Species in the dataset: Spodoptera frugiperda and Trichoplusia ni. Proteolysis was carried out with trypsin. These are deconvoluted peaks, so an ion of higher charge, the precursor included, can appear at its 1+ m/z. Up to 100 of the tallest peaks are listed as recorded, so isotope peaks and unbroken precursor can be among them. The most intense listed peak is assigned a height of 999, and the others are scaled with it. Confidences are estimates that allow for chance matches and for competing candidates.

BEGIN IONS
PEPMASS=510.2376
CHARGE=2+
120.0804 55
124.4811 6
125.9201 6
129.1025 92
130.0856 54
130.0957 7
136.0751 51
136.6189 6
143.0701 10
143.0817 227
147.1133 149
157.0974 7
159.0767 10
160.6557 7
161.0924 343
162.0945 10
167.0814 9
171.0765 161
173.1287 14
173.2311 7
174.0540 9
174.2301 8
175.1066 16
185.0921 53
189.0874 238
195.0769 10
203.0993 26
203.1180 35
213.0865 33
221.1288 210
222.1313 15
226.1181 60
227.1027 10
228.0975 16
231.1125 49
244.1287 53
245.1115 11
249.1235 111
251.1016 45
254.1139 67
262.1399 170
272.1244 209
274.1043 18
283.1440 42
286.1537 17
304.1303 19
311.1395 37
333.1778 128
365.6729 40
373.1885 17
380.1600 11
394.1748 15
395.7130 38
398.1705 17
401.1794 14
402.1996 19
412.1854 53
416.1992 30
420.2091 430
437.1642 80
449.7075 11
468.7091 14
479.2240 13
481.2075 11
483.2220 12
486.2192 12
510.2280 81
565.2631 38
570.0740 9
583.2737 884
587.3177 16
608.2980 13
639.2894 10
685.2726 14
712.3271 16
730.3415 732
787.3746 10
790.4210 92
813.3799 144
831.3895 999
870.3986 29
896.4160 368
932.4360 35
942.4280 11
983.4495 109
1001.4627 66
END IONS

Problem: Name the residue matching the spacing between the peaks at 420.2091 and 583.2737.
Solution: The distance between the peaks is 163.0646, which fits the residue mass of tyrosine (Y), 163.0633.

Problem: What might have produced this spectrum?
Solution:
1. STTFYSADK | near certain, 99%

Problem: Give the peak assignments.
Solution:
* 147.1133 = y1
* 262.1399 = y2
* 333.1778 = y3
* 420.2091 = y4
* 583.2737 = y5
* 730.3415 = y6
* 365.6729 = y6++
* 831.3895 = y7
* 416.1992 = y7++
* 932.4360 = y8
* 189.0874 = b2
* 129.1025 = y1-H2O
* 130.0856 = y1-NH3
* 244.1287 = y2-H2O
* 245.1115 = y2-NH3
* 402.1996 = y4-H2O
* 565.2631 = y5-H2O
* 712.3271 = y6-H2O
* 813.3799 = y7-H2O
* 171.0765 = b2-H2O
* 272.1244 = b3-H2O
* 161.0924 = a2
* 159.0767 = int SA
* 221.1288 = int TF-CO
* 231.1125 = int TF-H2O
* 249.1235 = int TF
* 251.1016 = int YS
* 274.1043 = int SAD
* 283.1440 = int FY-CO
* 311.1395 = int FY
* 380.1600 = int FYS-H2O
* 394.1748 = int TFY-H2O
* 398.1705 = int FYS
* 412.1854 = int TFY
* 437.1642 = int YSAD
* 120.0804 = imm. F
* 136.0751 = imm. Y
* 162.0945 = a2 M+1
* 222.1313 = int TF-CO M+1

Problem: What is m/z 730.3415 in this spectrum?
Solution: The m/z 730.3415 peak is y6, meaning the last 6 residues (FYSADK), charge 1+.